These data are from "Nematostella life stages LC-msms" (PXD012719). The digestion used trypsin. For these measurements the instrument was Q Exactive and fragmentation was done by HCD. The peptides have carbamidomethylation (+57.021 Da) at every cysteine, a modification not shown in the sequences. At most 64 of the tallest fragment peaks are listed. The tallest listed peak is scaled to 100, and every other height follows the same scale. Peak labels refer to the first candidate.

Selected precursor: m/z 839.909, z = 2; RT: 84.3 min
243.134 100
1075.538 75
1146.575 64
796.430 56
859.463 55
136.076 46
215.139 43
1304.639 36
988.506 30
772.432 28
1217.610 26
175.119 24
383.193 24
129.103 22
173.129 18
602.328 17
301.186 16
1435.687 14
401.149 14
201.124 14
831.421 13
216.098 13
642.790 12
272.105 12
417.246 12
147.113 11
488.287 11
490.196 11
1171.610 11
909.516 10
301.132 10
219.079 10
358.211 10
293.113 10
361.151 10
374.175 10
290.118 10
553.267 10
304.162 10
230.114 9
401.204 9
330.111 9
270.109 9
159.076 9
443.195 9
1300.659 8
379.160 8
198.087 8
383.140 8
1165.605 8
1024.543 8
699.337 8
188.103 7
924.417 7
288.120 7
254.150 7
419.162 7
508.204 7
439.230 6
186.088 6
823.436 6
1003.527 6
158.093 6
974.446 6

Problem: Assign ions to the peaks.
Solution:
  147.113 y1 +K
  358.211 y3 +NP
  796.430 y7
  909.516 y8 +I
  1024.543 y9 +D
  1171.610 y10 +F
  1300.659 y11 +E
  216.098 b2 +NT
  379.160 b3 +Y
  508.204 b4 +E
  129.103 y1-H2O
  198.087 b2-H2O
  361.151 b3-H2O
  490.196 b4-H2O
  188.103 a2
  439.230 int PQNV
  136.076 immonium Y

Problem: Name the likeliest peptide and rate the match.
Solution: NTYEFDIPQNVNPK
How sure: 99%

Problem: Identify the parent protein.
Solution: Uncharacterized protein (NEMVEDRAFT_v1g248870, A7TAU9), residues 15 to 28.

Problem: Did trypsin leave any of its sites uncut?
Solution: Count: 0.